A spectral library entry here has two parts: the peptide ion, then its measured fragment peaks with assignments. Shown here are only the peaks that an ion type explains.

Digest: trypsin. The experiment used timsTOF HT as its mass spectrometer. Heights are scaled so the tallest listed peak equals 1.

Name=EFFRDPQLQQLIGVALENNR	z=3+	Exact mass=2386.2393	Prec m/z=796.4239
#m/z	intensité	attribution
403.208	0.08	y3
532.246	0.15	y4
581.288	0.13	b9++
613.846	0.07	y11++
636.315	0.08	b10-H2O++
645.331	0.34	y5
692.858	0.06	b11-H2O++
693.351	0.09	b11-NH3++
701.862	0.45	b11++
716.371	0.61	y6
749.893	0.07	b12-NH3++
778.398	0.06	b13-NH3++
815.440	0.14	y7
871.966	0.23	b15++
872.460	1.00	y8
920.429	0.05	b7
928.511	0.05	b16++
985.544	0.46	y9
993.035	0.05	b17++
1033.510	0.07	b8
1161.577	0.05	b9
1226.693	0.05	y11
1289.627	0.62	b10
1385.694	0.18	b11-NH3
1487.809	0.12	a12
1515.800	0.65	b12
1572.823	0.33	b13
1671.891	0.48	b14
1855.985	0.10	b16
2387.250	0.67	prec
Probability correct: 99%

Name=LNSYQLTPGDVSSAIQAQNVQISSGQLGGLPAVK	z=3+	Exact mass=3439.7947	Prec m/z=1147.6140
#m/z	intensité	attribution
246.186	0.05	y2
328.160	0.06	int QAQ
414.272	1.00	y4
460.218	0.06	b4-H2O
527.353	0.17	y5
584.370	0.15	y6
606.288	0.23	b5
613.857	0.07	y13++
641.400	0.32	y7
677.885	0.13	y14++
719.379	0.36	b6
754.482	0.26	y8
784.438	0.06	y16++
802.400	0.49	b7-H2O
820.418	0.87	b7
882.538	0.12	y9
939.512	0.06	y19-NH3++
939.557	0.16	y10
1026.601	0.08	y11
1113.627	0.39	y12
1127.129	0.07	y23++
1141.616	0.10	prec-H2O+++
1141.934	0.12	prec-NH3+++
1188.592	0.05	b11
1226.707	0.11	y13
1674.850	0.07	b16
1695.946	0.10	y17
1766.995	0.08	y18
1895.037	0.38	y19
2008.112	0.23	y20
2087.043	0.55	b20
2328.193	0.52	b22
2621.385	0.88	y27
2722.441	0.21	y28
Probability correct: 99%

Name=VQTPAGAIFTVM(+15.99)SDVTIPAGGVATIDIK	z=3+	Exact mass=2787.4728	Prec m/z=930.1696
#m/z	intensité	attribution
329.178	0.03	b3
375.224	0.02	y3
403.179	0.02	int SDVT
497.276	0.02	b5
554.288	0.02	b6
589.349	0.03	y5
607.315	0.03	b7-H2O
625.335	0.06	b7
660.396	0.02	y6
720.403	0.02	b8-H2O
738.414	0.08	b8
759.459	0.02	y7
873.506	0.07	y9
885.490	0.05	b9
944.535	0.03	y10
1041.596	1.00	y11
1068.591	0.02	b11-NH3
1085.596	0.04	b11
1154.673	0.13	y12
1232.623	0.03	b12
1255.712	0.02	y13
1416.686	0.03	b14-H2O
1434.686	0.03	b14
1616.809	0.14	b16-H2O
1634.818	0.09	b16
2460.309	0.02	y25
2561.364	0.02	y26
Probability correct: 99%